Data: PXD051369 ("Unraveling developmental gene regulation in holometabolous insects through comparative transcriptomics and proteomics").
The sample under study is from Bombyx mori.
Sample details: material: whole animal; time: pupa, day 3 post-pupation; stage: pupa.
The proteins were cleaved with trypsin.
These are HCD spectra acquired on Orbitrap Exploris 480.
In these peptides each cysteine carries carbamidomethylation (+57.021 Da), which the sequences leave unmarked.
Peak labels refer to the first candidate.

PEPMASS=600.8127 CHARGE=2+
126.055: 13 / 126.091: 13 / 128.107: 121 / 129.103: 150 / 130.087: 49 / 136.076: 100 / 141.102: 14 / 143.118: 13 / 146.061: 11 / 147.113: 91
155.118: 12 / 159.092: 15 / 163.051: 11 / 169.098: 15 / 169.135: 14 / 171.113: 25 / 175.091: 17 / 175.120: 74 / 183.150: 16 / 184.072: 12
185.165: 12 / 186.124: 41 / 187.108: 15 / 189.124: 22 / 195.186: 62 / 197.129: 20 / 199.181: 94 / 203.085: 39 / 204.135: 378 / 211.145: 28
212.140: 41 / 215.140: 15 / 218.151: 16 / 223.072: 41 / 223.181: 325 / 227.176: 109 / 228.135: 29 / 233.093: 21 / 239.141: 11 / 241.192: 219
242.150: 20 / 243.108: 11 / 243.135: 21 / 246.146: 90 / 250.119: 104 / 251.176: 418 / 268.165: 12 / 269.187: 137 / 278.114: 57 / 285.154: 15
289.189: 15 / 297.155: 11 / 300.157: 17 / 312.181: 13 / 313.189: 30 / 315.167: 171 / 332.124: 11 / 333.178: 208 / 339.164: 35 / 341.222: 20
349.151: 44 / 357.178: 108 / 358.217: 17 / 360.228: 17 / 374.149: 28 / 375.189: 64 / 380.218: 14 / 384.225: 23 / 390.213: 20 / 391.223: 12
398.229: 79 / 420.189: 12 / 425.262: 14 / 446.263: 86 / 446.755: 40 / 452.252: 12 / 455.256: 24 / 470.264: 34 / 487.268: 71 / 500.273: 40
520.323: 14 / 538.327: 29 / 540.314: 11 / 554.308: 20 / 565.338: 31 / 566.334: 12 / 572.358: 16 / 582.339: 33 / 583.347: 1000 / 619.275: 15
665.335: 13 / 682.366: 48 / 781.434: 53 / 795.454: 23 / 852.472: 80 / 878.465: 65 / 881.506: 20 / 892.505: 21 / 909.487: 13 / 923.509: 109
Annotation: y1 175.120 | y2 312.181 | y3 425.262 | y4 554.308 | y5 682.366 | y6 781.434 | y6²⁺ 391.223 | y7 852.472 | y8 923.509 | b2 278.114 | b3 349.151 | b4 420.189 | y5-NH3 665.335 | b3-NH3 332.124 | a2 250.119 | imm(Y) 136.076
Proposed sequence: NYAAVQELHR (confidence 0.95)
Chemical formula: C52H81N17O16; Matched intensity: 12%; Bonds covered: 8 of 9; Measured neutral mass: 1199.611 Da; Termini: one end was not made by the enzyme